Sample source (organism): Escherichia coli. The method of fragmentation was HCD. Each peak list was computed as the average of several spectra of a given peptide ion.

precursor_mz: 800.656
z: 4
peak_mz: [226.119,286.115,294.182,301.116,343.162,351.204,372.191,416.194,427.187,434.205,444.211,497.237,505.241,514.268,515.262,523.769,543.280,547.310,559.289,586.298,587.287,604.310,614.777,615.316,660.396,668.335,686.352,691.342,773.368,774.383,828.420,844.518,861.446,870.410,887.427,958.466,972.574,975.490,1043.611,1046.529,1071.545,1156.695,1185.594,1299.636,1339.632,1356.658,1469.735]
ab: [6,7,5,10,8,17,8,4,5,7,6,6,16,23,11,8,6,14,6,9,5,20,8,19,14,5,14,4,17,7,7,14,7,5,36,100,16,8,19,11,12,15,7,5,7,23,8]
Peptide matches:
* AFSQAVSGLNAAATNLDVIGNNIANSATYGFK: 0.99
Elemental formula: C140H219N39O47
Calculated monoisotopic mass: 3198.5946 Da
Bond coverage: 19 of 31
Protein: Flagellar hook protein FlgE (flgE, P75937)
Residues: 2-33
Peak labels: internal-GNN 286.115; y2 294.182; internal-NLD 343.162; y3 351.204; internal-SGLN 372.191; b4-18 416.194; b4 434.205; internal-TNLD 444.211; y4-17 497.237; b5 505.241; y4 514.268; y4 isotope 515.262; b6-18 586.298; b6-17 587.287; b6 604.310; y5 615.316; y6-18 668.335; y6 686.352; b7 691.342; b9 861.446; y8 887.427; y9 958.466; b10 975.490; b11 1046.529; y10 1071.545; y11 1185.594; y12 1299.636; y13-17 1339.632; y13 1356.658; y14 1469.735